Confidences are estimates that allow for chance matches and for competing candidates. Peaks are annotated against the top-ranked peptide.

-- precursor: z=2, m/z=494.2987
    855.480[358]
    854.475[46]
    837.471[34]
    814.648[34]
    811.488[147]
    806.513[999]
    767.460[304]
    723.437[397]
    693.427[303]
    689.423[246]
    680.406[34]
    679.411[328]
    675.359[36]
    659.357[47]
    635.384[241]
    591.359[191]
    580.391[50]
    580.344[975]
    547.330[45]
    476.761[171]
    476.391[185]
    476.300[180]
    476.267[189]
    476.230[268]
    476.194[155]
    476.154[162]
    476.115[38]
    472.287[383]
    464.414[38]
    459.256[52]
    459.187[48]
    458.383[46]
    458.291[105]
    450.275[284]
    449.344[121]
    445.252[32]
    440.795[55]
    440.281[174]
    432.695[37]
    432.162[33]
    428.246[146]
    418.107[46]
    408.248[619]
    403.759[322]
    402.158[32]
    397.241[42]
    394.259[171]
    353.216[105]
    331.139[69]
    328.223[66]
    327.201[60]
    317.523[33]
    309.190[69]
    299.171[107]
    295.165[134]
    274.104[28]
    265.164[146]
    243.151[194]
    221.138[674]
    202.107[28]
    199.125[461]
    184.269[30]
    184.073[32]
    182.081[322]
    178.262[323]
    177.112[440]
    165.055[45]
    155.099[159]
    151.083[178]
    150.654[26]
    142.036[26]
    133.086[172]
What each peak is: 182.081: y(1), 295.165: y(2), 408.248: y(3), 689.423: y(6), 299.171: b(3), 580.344: b(6), 693.427: b(7), 806.513: b(8), 353.216: ALPA internal
Ranked matches: {"NALPALLIY": "very likely, 90%"}
Elemental formula: C48H78N10O12 | Matched intensity: 30% | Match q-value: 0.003 | From protein: Phosducin-like protein (PDCL, Q13371) | Taxon: Homo sapiens | Order taken from the database: N1-L3, P4-L6

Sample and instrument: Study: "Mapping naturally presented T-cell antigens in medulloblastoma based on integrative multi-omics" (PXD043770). Source organism: Homo sapiens. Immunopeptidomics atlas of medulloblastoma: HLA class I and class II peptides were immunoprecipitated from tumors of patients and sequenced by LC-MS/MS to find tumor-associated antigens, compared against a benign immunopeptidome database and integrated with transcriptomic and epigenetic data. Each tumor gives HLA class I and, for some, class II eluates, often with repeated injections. Experimental condition: material: brain tumor tissue; clinical group: medulloblastoma; extract: HLA class I immunoprecipitation (W6/32). No digest: the peptides were measured without adding a protease. Acquired on Orbitrap Fusion Lumos with CID.